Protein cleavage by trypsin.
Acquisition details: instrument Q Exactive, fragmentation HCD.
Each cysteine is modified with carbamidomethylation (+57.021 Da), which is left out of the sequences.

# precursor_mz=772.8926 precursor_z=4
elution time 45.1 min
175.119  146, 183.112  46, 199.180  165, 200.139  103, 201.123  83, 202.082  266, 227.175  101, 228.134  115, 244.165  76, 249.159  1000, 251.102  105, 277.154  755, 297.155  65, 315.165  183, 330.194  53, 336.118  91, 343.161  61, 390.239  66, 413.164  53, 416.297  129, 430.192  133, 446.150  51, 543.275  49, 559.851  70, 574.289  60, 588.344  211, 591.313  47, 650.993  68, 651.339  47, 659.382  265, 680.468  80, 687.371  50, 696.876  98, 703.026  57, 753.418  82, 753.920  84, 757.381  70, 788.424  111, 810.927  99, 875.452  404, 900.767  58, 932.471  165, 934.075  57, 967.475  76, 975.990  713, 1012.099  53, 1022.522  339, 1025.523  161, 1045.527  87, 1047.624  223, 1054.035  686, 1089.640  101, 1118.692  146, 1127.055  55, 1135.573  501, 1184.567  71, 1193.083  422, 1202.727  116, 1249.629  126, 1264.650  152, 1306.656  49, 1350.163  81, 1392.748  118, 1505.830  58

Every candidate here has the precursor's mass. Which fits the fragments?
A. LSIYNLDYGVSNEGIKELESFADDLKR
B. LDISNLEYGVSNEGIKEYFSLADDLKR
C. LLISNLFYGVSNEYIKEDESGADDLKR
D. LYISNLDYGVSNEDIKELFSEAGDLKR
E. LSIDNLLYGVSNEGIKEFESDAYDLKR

D
b and y ions matched: 17 for A, 3 for B, 3 for C, 28 for D and 5 for E.

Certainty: very high
Annotated peaks: 175.119 y1 | 183.112 internal IS-H2O | 200.139 y3-NH3++ | 201.123 internal IS | 202.082 internal SN | 228.134 internal NL | 249.159 a2 | 277.154 b2 | 297.155 internal ISN-H2O | 315.165 internal ISN | 330.194 y6++ | 336.118 internal DYG | 343.161 internal NLD | 390.239 b3 | 416.297 y3 | 430.192 internal SNLD | 446.150 internal SNED | 574.289 b5-NH3 | 588.344 y5 | 591.313 b5 | 650.993 y17+++ | 659.382 y6 | 687.371 b6-NH3 | 696.876 y12++ | 703.026 y19+++ | 753.418 y13++ | 753.920 y13++ isotope | 757.381 y20+++ | 788.424 y7 | 810.927 y14++ | 875.452 y8 | 932.471 y16++ | 967.475 y17-NH3++ | 975.990 y17++ | 1022.522 y9 | 1025.523 y18++ | 1045.527 y19-NH3++ | 1054.035 y19++ | 1127.055 y20-NH3++ | 1135.573 y20++ | 1184.567 y21-NH3++ | 1193.083 y21++ | 1249.629 y22++ | 1264.650 y11 | 1350.163 y24++ | 1392.748 y12 | 1505.830 y13